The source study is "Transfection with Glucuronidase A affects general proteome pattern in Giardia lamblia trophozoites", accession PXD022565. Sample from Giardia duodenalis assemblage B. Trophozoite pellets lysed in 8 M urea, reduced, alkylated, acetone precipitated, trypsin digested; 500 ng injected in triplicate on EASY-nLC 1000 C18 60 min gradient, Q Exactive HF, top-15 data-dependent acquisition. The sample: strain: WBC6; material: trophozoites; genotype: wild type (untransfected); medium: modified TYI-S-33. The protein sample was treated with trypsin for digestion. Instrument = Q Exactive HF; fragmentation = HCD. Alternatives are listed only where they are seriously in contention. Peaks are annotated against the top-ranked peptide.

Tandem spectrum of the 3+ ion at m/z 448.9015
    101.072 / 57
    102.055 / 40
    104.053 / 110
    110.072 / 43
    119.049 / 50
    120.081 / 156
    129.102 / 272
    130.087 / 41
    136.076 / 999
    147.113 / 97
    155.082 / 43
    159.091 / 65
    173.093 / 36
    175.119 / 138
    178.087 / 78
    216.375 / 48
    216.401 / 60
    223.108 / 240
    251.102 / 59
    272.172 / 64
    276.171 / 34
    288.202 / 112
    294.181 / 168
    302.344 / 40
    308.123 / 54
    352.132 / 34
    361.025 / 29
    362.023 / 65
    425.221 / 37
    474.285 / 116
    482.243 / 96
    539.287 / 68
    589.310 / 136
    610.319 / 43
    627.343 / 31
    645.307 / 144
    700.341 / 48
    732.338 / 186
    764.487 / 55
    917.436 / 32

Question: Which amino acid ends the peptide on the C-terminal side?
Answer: R, arginine.

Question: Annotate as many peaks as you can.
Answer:
ion	m/z
y1 +R	175.119
y2 +L	288.202
y3 +W	474.285
y4 +D	589.310
y7 +EAQ	917.436
y5-NH3	700.341
b5-H2O	539.287
b6-H2O	610.319
a1	102.055
a2	173.093
imm. Q	101.072
imm. W	159.091

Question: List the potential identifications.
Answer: EAVKEAQDWLR [99%]
Likely co-fragmented peptide: YSYGMFK, 2+, precursor 448.20. Ions: y1 147.113, b2 251.102, y2 294.181, y3 425.221, y4 482.243, y5 645.307, y6 732.338